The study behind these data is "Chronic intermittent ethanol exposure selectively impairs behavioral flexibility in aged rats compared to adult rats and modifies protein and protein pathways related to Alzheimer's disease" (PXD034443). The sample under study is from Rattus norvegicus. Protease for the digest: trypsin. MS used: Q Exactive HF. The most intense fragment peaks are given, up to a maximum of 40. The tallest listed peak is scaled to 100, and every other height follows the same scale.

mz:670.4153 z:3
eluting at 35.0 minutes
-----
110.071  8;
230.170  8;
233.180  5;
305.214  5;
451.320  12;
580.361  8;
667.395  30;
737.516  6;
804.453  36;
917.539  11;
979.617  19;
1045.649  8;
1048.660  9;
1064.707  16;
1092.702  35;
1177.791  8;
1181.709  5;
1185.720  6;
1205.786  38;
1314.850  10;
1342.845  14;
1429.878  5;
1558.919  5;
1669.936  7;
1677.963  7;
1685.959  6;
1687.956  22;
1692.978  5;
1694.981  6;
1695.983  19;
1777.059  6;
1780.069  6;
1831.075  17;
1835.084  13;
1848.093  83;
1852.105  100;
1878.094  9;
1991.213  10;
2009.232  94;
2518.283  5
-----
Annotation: {"110.07": "imm(H)", "305.21": "tag ion", "451.32": "y1", "580.36": "y2", "667.40": "y3", "737.52": "b1", "804.45": "y4", "917.54": "y5", "979.62": "b3", "1064.71": "a4", "1092.70": "b4", "1177.79": "a5", "1205.79": "b5", "1314.85": "a6", "1342.85": "b6", "1429.88": "b7", "1558.92": "b8", "2009.23": "precursor"}
Best hit: (+304.21)-K(+304.21)QNLLHSEK(+304.21)
P(correct): 99%
Elemental formula: C71[13C]21H156N18[15N]6O24; Monoisotopic mass: 2008.2251 Da; Backbone bonds with an ion: 7 of 8; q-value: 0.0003; From protein: Protein phosphatase 1 regulatory subunit 12A (Ppp1r12a, Q10728); Protein positions: 286-294; Precursor neutral mass: 2008.224 Da; Order not fixed by the main ion series: Q2-N3